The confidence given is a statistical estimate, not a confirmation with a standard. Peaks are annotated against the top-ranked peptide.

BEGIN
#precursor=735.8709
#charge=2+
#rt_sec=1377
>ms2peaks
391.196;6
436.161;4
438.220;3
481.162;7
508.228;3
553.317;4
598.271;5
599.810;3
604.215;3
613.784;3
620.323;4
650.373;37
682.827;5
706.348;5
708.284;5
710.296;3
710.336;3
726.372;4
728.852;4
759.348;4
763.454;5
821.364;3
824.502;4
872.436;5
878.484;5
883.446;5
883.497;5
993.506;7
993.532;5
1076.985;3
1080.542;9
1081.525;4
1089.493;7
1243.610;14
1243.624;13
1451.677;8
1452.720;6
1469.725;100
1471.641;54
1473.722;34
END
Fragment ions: 650.373 = y5, 1243.610 = y10, 1080.542 = y9, 993.506 = y8, 391.196 = b3, 708.284 = b6, 878.484 = y7, 763.454 = y6, 553.317 = y4, 613.784 = y10-17(2+), 821.364 = b7
Top hit: NLYSDDIPH(cam)ALR
Confidence: likely, 70%
Observed mass: 1469.727 Da

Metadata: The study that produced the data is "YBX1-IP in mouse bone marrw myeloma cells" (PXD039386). Derived from Mus musculus. Sample details: material: bone marrow myeloma cells; treatment: immunoprecipitation with anti-YBX1 antibody; extract: YBX1 immunoprecipitate, in-gel trypsin digest. Cleaved with trypsin. The instrument was Q Exactive HF, and the fragmentation method was CID.